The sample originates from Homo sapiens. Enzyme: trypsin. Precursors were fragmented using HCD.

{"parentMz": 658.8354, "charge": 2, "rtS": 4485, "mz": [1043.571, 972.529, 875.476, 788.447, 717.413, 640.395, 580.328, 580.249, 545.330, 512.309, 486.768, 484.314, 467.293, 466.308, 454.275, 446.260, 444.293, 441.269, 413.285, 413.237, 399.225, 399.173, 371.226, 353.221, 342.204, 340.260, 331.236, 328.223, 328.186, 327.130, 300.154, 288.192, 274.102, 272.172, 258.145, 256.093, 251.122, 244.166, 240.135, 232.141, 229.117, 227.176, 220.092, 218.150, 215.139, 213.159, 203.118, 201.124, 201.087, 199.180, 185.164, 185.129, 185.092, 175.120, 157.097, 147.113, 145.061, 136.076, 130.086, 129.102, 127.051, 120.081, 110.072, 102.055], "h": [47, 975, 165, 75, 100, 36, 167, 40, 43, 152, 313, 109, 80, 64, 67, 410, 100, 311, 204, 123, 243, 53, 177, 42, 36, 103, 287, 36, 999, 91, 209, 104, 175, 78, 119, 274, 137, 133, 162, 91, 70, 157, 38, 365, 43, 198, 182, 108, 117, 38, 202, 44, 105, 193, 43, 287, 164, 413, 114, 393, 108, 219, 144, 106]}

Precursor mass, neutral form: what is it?
The neutral mass is 1315.656 Da, from (m/z − 1.00728) × 2.

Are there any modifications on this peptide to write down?
Yes, record carbamidomethylation on C8.

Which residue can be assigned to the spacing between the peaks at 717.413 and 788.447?
Here the gap is 71.034, a match for alanine (A) with its residue mass of 71.037.

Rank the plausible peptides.
1) GSEAPSAC[Carbamidomethyl]ILVGR (prob. 99%)

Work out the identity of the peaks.
102.055 immonium E, 127.051 b2-H2O, 145.061 b2, 175.120 y1, 232.141 y2, 256.093 b3-H2O, 274.102 b3, 327.130 b4-H2O, 444.293 y4, 486.768 y9 2+, 717.413 y6, 788.447 y7, 875.476 y8, 972.529 y9, 1043.571 y10

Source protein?
Protein FAM234A (FAM234A, Q9H0X4), residues 169 to 181.

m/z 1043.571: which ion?
m/z 1043.571 is assigned as y10, that is, the last 10 residues (APSACILVGR), charge 1+.

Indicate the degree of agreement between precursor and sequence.
The calculated m/z is 658.8350, so the error is +0.6 ppm.